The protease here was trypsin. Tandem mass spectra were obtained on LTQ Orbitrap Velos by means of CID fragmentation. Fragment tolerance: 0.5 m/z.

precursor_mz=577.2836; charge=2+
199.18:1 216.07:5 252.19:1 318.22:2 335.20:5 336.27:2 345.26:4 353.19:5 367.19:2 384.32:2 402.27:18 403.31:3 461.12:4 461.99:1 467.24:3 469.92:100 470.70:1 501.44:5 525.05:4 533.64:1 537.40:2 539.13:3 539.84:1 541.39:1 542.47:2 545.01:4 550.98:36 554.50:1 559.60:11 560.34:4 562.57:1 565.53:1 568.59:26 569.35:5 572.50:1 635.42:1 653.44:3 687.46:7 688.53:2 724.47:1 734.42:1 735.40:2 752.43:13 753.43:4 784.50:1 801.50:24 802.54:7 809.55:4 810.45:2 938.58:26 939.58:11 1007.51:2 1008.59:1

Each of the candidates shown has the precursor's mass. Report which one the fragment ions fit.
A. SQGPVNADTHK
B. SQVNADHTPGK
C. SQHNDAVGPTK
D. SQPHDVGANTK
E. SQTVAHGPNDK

It is C, SQHNDAVGPTK. The b and y ion matches total 6 for A, 8 for B, 16 for C, 6 for D and 5 for E.

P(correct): 0.99
Annotation: 345.26 y3 +PTK | 402.27 y4 +G | 501.44 y5 +V | 687.46 y7 +DA | 801.50 y8 +N | 938.58 y9 +H | 469.92 y9++ | 216.07 b2 +SQ | 353.19 b3 +H | 467.24 b4 +N | 653.44 b6 +DA | 752.43 b7 +V | 809.55 b8 +G | 1007.51 b10 +PT | 335.20 b3-H2O | 568.59 prec-H2O++ | 403.31 y4 isotope | 688.53 y7 isotope | 753.43 b7 isotope | 802.54 y8 isotope | 810.45 b8 isotope | 939.58 y9 isotope | 1008.59 b10 isotope